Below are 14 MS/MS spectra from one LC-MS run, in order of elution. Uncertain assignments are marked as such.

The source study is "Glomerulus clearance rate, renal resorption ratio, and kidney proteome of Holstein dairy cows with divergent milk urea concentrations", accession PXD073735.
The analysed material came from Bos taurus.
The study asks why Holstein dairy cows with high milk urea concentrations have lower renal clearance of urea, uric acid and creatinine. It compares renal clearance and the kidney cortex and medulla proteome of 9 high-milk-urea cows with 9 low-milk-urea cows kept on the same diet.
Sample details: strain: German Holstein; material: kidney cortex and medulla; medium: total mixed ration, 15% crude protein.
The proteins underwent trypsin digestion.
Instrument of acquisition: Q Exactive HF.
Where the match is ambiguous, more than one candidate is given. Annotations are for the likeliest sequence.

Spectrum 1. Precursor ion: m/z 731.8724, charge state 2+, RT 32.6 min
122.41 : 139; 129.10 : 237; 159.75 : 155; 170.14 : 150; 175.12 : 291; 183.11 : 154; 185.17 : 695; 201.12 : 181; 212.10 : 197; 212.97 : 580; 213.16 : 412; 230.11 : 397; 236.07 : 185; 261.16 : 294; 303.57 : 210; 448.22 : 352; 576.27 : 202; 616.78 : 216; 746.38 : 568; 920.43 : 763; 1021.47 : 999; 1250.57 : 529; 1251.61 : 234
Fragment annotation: 175.12 = y1; 185.17 = a2; 212.10 = int. TQ-H2O; 213.16 = b2; 230.11 = int. TQ; 448.22 = y4; 576.27 = y5; 616.78 = y11-H2O^2; 746.38 = y7; 920.43 = y8; 1021.47 = y9; 1250.57 = y11
Top candidate: VLTQTC[Propionamide]GLQTGDR [secure, 99%]
Monoisotopic mass: 1461.7246 Da | Error: +3.9 ppm | Intensity explained: 69% | Protein: Acyl-coenzyme A synthetase ACSM1, mitochondrial (ACSM1, Q9BEA2) | Residues the ladder does not order: V1-L2, T3-Q4, G7-L8, T10-D12

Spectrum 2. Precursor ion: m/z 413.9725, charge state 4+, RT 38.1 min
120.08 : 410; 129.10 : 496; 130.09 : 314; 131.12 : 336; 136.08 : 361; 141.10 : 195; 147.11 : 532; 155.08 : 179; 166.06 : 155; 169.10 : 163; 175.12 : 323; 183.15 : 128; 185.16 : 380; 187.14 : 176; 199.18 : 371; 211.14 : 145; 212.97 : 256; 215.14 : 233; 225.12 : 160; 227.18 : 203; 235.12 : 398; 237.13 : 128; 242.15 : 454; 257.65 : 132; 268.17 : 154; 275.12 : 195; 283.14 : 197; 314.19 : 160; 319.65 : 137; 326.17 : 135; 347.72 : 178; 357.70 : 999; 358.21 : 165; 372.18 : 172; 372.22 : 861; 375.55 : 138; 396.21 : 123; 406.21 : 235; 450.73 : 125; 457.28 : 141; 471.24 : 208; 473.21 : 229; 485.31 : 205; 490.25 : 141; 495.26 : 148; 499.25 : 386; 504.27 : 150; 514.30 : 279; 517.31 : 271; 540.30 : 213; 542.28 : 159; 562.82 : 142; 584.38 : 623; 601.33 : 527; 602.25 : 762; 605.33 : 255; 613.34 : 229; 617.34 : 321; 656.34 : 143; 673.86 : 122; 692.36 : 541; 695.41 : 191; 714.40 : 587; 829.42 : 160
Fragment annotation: 141.10 = a2; 169.10 = b2; 175.12 = y1; 358.21 = y3-NH3; 406.21 = y7-H2O^2; 450.73 = y8^2; 490.25 = y9-H2O^2; 495.26 = y13^3; 499.25 = y9^2; 504.27 = y4; 542.28 = b5; 605.33 = y5; 673.86 = y12^2; 692.36 = y6; 829.42 = y7
Top candidate: APHHVLPAHSTESIR with an M+1 precursor [secure, 99%]
Monoisotopic mass: 1650.8590 Da | Intensity explained: 18% | Protein: Solute carrier family 16 member 14 (SLC16A14, A0AAA9TYA2) | Residues the ladder does not order: A1-P2, H4-V5, E12-I14

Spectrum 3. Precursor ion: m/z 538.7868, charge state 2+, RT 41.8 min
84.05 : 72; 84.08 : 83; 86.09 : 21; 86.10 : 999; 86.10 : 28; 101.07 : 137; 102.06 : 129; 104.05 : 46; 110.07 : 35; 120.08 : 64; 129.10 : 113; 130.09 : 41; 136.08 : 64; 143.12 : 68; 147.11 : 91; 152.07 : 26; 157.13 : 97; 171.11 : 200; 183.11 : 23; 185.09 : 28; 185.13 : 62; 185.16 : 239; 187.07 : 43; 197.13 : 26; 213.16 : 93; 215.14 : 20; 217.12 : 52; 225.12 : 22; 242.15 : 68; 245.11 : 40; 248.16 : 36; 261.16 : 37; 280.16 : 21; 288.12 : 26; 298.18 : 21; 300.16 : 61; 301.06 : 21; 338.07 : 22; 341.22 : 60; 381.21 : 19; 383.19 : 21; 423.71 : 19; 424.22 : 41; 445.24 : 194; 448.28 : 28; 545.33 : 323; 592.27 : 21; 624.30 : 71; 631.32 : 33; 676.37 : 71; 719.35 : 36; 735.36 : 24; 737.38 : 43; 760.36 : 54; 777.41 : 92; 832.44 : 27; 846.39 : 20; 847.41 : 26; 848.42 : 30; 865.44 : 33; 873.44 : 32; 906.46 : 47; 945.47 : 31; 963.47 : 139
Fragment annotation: 84.05 = imm(E-H2O); 84.08 = imm(K-NH3); 86.10 = imm(L/I); 102.06 = imm(E); 104.05 = imm(M); 129.10 = y1-H2O; 130.09 = y1-NH3; 143.12 = a2; 147.11 = y1; 171.11 = b2; 185.09 = int. PS; 187.07 = int. GE; 197.13 = int. IT-H2O; 215.14 = int. IT; 248.16 = y2; 280.16 = int. PSI-H2O; 288.12 = int. GET; 298.18 = int. PSI; 300.16 = b3; 383.19 = b4-H2O; 448.28 = y4; 545.33 = y5; 676.37 = y6; 777.41 = y7; 906.46 = y8; 945.47 = y9-H2O; 963.47 = y9
Top candidate: LGETMPSITK [secure, 99%]
Monoisotopic mass: 1075.5583 Da | Error: +0.7 ppm | Intensity explained: 60% | Protein: Methylmalonate-semialdehyde/malonate-semialdehyde dehydrogenase [acylating], mitochondrial (ALDH6A1, F1N7K8) | Residues the ladder does not order: S7-I8

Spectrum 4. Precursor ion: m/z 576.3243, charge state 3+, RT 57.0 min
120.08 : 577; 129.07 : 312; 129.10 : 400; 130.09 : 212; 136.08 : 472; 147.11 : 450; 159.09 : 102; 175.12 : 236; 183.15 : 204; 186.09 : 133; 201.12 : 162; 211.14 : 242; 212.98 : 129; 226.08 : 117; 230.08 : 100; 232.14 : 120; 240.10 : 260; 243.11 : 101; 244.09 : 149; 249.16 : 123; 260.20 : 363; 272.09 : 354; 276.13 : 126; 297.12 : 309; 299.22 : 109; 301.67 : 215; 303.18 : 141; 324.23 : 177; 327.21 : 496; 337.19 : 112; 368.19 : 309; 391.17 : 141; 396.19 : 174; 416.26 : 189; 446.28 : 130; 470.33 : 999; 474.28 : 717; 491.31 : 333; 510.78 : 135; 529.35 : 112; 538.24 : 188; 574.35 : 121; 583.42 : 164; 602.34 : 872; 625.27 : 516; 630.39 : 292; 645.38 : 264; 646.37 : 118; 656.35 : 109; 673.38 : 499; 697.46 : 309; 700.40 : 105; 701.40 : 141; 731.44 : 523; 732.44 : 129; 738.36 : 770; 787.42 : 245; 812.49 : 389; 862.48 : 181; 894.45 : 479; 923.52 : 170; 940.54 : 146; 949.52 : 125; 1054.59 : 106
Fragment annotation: 120.08 = imm(F); 129.10 = y1-H2O; 130.09 = y1-NH3; 147.11 = y1; 183.15 = int. LP-CO; 186.09 = int. AN; 211.14 = int. LP; 230.08 = int. DN; 243.11 = int. NQ; 244.09 = int. QD; 260.20 = y2; 276.13 = int. FQ; 299.22 = a3; 301.67 = b5^2; 324.23 = int. LPI; 327.21 = b3; 337.19 = b6^2; 446.28 = a4; 470.33 = y4; 474.28 = b4; 574.35 = a5; 583.42 = y5; 602.34 = b5; 645.38 = a6; 656.35 = b6-NH3; 673.38 = b6; 697.46 = y6; 787.42 = b7; 812.49 = y7; 923.52 = y8-NH3; 940.54 = y8; 1054.59 = y9
Top candidate: RAVFQANQDNLPILK [secure, 99%]
Monoisotopic mass: 1725.9526 Da | Error: -0.9 ppm | Intensity explained: 55% | Protein: Sodium/potassium-transporting ATPase subunit alpha-1 (ATP1A1, Q08DA1) | Residues the ladder does not order: R1-V3, P12-I13

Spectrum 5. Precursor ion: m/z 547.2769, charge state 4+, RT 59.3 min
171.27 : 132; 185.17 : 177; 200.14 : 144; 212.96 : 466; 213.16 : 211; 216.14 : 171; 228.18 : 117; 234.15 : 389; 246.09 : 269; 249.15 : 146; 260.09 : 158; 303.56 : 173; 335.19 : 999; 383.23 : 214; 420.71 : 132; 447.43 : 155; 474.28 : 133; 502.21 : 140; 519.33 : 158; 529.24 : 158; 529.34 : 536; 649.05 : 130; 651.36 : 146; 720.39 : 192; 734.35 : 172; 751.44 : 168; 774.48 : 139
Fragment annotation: -
Top candidate: no reliable match

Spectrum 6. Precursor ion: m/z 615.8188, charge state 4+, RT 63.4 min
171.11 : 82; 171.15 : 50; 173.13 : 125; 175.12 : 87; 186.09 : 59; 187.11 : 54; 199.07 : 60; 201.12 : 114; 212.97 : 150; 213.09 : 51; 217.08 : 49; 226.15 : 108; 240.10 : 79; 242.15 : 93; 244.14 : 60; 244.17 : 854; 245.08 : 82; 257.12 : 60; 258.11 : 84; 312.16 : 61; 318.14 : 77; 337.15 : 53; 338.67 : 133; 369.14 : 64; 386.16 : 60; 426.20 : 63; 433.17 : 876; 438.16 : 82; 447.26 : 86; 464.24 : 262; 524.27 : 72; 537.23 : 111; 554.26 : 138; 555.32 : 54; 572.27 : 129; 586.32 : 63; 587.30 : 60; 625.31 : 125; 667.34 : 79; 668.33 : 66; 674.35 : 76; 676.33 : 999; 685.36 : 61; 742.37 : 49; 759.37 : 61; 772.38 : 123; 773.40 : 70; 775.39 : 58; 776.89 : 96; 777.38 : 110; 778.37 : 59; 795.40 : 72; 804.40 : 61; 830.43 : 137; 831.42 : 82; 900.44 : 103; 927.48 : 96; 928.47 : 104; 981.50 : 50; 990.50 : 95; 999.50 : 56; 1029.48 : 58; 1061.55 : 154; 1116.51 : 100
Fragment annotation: 186.09 = b2; 226.15 = y2-H2O; 240.10 = b3-NH3; 244.17 = y2; 257.12 = b3; 258.11 = int. GAE; 318.14 = int. PGY; 338.67 = y6^2; 369.14 = b4-NH3; 386.16 = b4; 433.17 = int. PGYD; 554.26 = b6-H2O; 572.27 = b6; 667.34 = b7-H2O; 668.33 = b7-NH3; 676.33 = y6; 685.36 = b7; 742.37 = b14^2; 775.39 = y7; 776.89 = b15-H2O^2; 777.38 = b15-NH3^2; 795.40 = b8-H2O
Top candidate: QGAESVLQN[Deamidated]GLKQESLVPGYDPK with an M+2 precursor [favoured, 80%]; QGAESVLQNGLKQ[Deamidated]ESLVPGYDPK with an M+2 precursor [outside chance, 5%]
Protein: Sodium-coupled monocarboxylate transporter 2 (SLC5A12, A7MBD8)

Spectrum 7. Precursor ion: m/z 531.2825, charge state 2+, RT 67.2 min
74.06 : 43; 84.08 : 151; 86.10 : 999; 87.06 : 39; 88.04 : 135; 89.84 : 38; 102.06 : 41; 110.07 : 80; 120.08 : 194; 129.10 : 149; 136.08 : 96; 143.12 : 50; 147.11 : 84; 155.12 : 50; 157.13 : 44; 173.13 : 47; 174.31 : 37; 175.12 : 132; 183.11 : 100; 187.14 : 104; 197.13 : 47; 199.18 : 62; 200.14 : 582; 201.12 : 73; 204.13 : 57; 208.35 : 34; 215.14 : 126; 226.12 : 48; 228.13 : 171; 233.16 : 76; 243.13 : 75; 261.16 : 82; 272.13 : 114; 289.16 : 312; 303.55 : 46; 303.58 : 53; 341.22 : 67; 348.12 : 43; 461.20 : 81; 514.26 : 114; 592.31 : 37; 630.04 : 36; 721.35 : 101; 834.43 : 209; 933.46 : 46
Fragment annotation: 84.08 = imm(K-NH3); 86.10 = imm(L/I); 87.06 = a1; 102.06 = imm(E); 129.10 = y1-H2O; 147.11 = y1; 200.14 = a2; 215.14 = int. LE-CO; 228.13 = b2; 243.13 = int. LE; 261.16 = y2; 341.22 = b3; 348.12 = int. EW[Dioxidation]; 461.20 = int. LEW[Dioxidation]; 592.31 = y4; 721.35 = y5; 834.43 = y6
Top candidate: NLLEW[Dioxidation]LNK [probable, 90%]
Monoisotopic mass: 1060.5553 Da | Error: -4.6 ppm | Intensity explained: 57% | Protein: Carboxymethylenebutenolidase homolog (CMBL, A0AAA9S4I6) | Residues the ladder does not order: N1-L2, W5-L6

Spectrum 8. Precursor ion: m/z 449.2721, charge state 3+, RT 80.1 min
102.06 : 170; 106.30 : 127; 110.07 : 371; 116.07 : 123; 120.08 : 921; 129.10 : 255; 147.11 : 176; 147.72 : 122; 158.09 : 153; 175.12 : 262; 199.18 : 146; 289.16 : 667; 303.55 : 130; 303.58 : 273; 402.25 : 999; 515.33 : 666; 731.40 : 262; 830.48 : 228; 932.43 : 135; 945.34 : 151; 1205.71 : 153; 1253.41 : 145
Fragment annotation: 120.08 = imm(F); 158.09 = y1-NH3; 175.12 = y1; 289.16 = y3; 402.25 = y4; 515.33 = y5; 731.40 = b7; 830.48 = b8
Top candidate: GKDFLGLVLLGGR with an M+1 precursor [probable, 90%]
Monoisotopic mass: 1343.7925 Da | Intensity explained: 63% | Protein: Agrin (AGRN, A0A3Q1LTY7) | Residues the ladder does not order: G1-L7

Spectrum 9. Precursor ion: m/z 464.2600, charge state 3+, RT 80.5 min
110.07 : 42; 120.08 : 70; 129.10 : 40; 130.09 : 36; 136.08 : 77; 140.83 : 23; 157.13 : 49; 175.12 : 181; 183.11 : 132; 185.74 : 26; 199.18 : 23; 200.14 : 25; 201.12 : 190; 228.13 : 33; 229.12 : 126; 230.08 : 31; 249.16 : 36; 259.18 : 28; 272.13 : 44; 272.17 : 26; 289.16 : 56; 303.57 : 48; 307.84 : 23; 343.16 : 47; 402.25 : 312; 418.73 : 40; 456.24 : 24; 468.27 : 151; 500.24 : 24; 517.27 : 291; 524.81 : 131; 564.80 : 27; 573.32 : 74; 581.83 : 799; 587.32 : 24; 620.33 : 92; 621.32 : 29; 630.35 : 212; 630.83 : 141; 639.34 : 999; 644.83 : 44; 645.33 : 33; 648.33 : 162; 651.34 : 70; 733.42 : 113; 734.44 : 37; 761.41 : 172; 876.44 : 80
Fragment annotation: -
Top candidate: unknown

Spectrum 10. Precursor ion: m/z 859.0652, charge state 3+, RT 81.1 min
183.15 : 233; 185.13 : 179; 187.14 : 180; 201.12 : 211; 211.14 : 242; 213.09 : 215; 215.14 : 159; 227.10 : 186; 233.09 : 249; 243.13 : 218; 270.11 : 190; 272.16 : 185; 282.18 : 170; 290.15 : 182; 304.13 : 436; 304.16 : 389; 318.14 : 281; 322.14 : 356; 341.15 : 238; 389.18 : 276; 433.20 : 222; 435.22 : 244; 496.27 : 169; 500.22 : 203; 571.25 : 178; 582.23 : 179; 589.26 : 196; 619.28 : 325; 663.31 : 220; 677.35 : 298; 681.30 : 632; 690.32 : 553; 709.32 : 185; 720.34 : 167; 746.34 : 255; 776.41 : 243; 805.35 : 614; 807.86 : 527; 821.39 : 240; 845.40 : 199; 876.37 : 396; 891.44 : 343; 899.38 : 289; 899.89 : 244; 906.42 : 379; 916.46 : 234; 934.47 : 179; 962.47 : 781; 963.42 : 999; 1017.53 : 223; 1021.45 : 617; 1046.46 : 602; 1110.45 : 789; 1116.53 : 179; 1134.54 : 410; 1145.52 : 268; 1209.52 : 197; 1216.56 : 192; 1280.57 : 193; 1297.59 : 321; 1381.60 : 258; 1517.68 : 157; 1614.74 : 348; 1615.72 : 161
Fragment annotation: 233.09 = b2-H2O; 270.11 = int. PDG; 272.16 = int. SAL; 304.13 = b3-H2O; 304.16 = y2; 322.14 = b3; 433.20 = y3; 435.22 = b4; 589.26 = int. PDGFTA; 619.28 = y4; 677.35 = b6; 690.32 = y5; 776.41 = b7; 805.35 = y6; 876.37 = y7; 899.38 = y16^2; 963.42 = y8; 1110.45 = y9; 1145.52 = y10-CH4SO; 1209.52 = y10; 1216.56 = y11-CH4SO; 1280.57 = y11; 1381.60 = y12
Top candidate: YSALLEVPDGFTAVM[Oxidation]SADAWEER with an M+2 precursor [secure, 99%]
Monoisotopic mass: 2572.1792 Da | Intensity explained: 42% | Protein: Aminopeptidase B (RNPEP, G3X743) | Residues the ladder does not order: Y1-A3, L5-E6, P8-F11, E22-R23

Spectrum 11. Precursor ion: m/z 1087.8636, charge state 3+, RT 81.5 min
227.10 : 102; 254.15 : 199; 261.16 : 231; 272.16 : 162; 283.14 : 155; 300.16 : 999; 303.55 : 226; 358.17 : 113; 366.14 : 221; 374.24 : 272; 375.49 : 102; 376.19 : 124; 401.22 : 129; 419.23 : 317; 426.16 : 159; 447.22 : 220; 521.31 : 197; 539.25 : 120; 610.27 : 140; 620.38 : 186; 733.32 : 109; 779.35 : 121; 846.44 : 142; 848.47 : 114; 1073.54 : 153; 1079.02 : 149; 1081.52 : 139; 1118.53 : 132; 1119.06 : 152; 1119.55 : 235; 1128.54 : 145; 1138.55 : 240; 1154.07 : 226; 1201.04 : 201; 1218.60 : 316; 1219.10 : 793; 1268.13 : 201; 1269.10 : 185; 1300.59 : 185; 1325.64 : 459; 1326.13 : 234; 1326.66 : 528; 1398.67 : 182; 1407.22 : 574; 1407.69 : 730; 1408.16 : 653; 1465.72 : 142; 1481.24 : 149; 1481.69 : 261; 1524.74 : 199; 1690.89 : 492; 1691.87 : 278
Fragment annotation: 261.16 = y4^2; 272.16 = a3; 300.16 = b3; 374.24 = y3; 376.19 = int. DLF; 419.23 = a4; 447.22 = b4; 521.31 = y4; 539.25 = int. DLFY; 620.38 = y5; 1081.52 = parent-NH3^3; 1138.55 = y9; 1154.07 = y20^2; 1218.60 = y21^2; 1219.10 = y21^2 M+1; 1268.13 = y22^2; 1325.64 = y23^2; 1398.67 = y24-NH3^2; 1465.72 = y12; 1690.89 = y14
Top candidate: ADLFYDVEASDLETPKDIVTNC[Propionamide]EVFNLK with an M+2 precursor [probable, 90%]
Monoisotopic mass: 3258.5642 Da | Intensity explained: 46% | Residues the ladder does not order: A1-L3, A9-T14, P15-K16, D17-V19, T20-E23, N26-K28

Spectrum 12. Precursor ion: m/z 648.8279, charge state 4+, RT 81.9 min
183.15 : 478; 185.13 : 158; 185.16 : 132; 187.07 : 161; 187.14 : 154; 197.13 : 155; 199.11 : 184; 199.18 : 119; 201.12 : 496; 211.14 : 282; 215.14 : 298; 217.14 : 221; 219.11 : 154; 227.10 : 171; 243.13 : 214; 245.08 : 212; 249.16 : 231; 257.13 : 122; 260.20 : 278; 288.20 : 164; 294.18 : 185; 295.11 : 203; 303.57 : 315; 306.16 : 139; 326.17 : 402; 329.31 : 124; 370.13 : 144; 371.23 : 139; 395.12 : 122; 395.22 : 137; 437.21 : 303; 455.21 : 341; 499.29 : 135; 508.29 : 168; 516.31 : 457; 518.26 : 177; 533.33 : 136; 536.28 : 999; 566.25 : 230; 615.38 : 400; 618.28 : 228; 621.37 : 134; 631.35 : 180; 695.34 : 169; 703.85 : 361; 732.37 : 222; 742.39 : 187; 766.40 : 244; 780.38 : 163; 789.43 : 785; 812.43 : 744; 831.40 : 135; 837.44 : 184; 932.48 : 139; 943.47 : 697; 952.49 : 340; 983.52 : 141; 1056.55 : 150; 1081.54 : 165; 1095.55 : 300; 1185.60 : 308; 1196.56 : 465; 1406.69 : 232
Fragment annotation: 183.15 = int. PI-CO; 199.11 = int. EP-CO; 211.14 = int. PI; 215.14 = int. LE-CO; 219.11 = b4^2; 227.10 = int. EP; 243.13 = int. LE; 245.08 = int. DE; 257.13 = int. QQ; 260.20 = y2; 295.11 = int. YM; 326.17 = int. PID; 371.23 = y3-NH3; 395.22 = y6^2; 437.21 = b4; 455.21 = int. EPID; 499.29 = y4-NH3; 508.29 = a5; 516.31 = y4; 518.26 = b5-H2O; 536.28 = b5; 615.38 = y5; 631.35 = b6-H2O; 695.34 = y11-NH3^2; 703.85 = y11^2; 789.43 = y6; 812.43 = b7; 943.47 = b8; 952.49 = y7; 1056.55 = b9; 1081.54 = y8; 1185.60 = b10; 1196.56 = y9; 1406.69 = y11
Top candidate: HGLEVIYMIEPIDEYC[Propionamide]VQQLK with an M+1 precursor [secure, 99%]
Monoisotopic mass: 2590.2811 Da | Intensity explained: 67% | Protein: Heat shock protein HSP 90-alpha (HSP90AA1, Q76LV2) | Residues the ladder does not order: H1-E4, I6-Y7, P11-I12, L20-K21

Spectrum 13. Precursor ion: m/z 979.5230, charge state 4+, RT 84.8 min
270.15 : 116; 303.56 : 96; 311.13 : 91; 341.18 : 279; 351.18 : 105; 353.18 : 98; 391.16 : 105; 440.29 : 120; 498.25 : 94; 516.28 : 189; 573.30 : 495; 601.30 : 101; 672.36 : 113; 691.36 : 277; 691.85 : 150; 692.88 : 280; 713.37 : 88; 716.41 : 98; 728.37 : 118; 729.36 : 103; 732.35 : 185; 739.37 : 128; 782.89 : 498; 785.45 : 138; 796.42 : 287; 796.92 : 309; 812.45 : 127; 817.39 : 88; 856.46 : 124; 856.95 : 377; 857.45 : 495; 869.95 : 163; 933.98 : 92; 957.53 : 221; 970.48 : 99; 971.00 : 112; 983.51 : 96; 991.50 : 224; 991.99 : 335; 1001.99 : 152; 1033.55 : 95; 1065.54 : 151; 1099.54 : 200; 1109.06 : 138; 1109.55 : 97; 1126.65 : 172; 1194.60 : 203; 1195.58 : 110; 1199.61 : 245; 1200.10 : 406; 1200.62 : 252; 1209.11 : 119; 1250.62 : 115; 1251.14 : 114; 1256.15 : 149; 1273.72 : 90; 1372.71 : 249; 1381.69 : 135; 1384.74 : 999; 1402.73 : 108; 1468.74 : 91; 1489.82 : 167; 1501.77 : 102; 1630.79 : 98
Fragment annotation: 341.18 = int. VGPS; 351.18 = b3; 391.16 = int. FQD; 498.25 = b4; 516.28 = y6; 573.30 = y7; 601.30 = int. PIFQD; 672.36 = y8; 691.36 = b12^2; 692.88 = y16^2; 732.35 = b6; 739.37 = b19^3; 785.45 = y9; 796.42 = b14^2; 796.92 = b14^2 M+1; 869.95 = b15^2; 933.98 = b16^2; 957.53 = y11; 991.50 = b17^2; 1099.54 = b19-H2O^2; 1194.60 = b34^3; 1199.61 = b21-H2O^2; 1200.10 = b21-NH3^2; 1256.15 = b22-H2O^2; 1381.69 = b12; 1384.74 = y16
Top candidate: NVHFAYPARPEVPIFQDFSLSIPSGSVTALVGPSGAGK with an M+2 precursor [probable, 85%]; NVHFAYPARPEVPIFQ[Deamidated]DFSLSIPSGSVTALVGPSGAGK with an M+1 precursor [outside chance, 5%]
Monoisotopic mass: 3912.0210 Da | Intensity explained: 51% | Protein: ATP binding cassette subfamily B member 10 (ABCB10, A0AAA9SRL8) | Residues the ladder does not order: N1-H3, A5-Y6, P7-V12, P13-I14, F18-S19, L20-I22, P23-V27, T28-A29, P33-S34, G35-K38

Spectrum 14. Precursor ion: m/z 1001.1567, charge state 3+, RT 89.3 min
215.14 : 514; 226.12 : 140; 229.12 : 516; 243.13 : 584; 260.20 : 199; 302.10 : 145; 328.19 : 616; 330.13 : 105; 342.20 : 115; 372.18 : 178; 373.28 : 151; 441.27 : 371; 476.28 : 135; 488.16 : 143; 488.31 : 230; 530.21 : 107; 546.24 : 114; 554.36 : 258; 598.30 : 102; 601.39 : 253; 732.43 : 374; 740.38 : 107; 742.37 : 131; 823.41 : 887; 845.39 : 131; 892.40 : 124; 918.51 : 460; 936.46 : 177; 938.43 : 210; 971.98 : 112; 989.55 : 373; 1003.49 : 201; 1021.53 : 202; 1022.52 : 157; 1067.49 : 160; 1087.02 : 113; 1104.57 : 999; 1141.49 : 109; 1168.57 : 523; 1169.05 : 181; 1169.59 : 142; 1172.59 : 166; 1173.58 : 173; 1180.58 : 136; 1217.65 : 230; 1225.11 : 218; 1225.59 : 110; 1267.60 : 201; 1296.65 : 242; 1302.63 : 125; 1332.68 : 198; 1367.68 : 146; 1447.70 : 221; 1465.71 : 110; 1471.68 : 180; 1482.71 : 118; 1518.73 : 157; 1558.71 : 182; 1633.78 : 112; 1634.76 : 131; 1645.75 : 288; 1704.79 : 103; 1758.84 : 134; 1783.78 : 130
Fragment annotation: 215.14 = a2; 229.12 = int. DI; 243.13 = b2; 260.20 = y2; 302.10 = int. DAD; 330.13 = int. EEA; 342.20 = int. LDI; 372.18 = b3; 373.28 = y3; 488.31 = y4; 546.24 = int. WMLD; 601.39 = y5; 732.43 = y6; 892.40 = b16^2; 918.51 = y7; 989.55 = y8; 1021.53 = b9; 1104.57 = y9; 1217.65 = y10; 1296.65 = b11; 1332.68 = y11; 1367.68 = b12; 1447.70 = y12; 1465.71 = b13-NH3; 1482.71 = b13; 1518.73 = y13; 1633.78 = y14; 1704.79 = y15; 1783.78 = b16
Top candidate: LEEASLLHQFQADADDIDAWMLDILK with an M+1 precursor [probable, 90%]
Monoisotopic mass: 2999.4586 Da | Intensity explained: 50% | Protein: Spectrin beta chain (SPTBN1, A0A3Q1MXU7) | Residues the ladder does not order: L1-E2, A4-Q9, F10-Q11, L25-K26